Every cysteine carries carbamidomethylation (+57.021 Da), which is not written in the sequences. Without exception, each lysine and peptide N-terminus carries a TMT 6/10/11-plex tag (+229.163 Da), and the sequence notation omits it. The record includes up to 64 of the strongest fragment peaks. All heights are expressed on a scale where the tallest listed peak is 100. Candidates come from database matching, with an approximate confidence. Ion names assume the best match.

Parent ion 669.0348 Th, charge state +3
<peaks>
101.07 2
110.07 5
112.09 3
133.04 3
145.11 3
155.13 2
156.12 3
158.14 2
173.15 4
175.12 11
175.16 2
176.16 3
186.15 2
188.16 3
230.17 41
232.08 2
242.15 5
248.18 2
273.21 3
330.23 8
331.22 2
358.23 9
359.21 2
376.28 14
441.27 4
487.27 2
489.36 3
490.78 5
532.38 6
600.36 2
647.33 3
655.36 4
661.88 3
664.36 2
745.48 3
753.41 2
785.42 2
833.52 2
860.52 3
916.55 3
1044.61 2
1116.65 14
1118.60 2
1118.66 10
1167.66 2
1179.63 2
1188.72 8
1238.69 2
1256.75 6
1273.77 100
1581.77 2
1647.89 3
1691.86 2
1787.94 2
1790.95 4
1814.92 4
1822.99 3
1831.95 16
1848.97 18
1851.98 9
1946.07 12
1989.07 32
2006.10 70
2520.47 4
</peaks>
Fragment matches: y1 +R (175.12) | y2 +K (532.38) | y5 +AEQ (860.52) | y7 +EE (1118.60) | b1 +E (359.21) | b2 +Q (487.27) | b3 +L (600.36) | a1 (331.22) | Imm-Q (101.07) | Imm-R-NH3 (112.09) | intact tag (230.17)
Peptide call: EQLMREEAEQKR
Certainty: 90%
Modified residues: only the fixed ones
Calculated monoisotopic mass: 2004.0828 Da
Error: -0.1 ppm
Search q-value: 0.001
Source protein: Caprin-1 (CAPRIN1, Q14444)
Residues: 134-145
Protein's organism: Homo sapiens
Order not shown by the fragments: M4-R5, A8-Q10

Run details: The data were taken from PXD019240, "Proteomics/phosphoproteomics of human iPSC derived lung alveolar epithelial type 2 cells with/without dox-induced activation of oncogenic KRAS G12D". The sample derives from Homo sapiens. Sample conditions: strain: iPSC line with NKX2-1 GFP and SFTPC tdTomato reporters; material: iPSC-derived alveolar epithelial type 2 cells; genotype: doxycycline-inducible KRAS G12D in AAVS1; extract: whole proteome; tmt mix: doxycycline vs vehicle. Digestion: trypsin. Instrument | Q Exactive HF-X. Peaks come from MaxQuant's processed lists, in which most multiply charged fragments are given as 1+.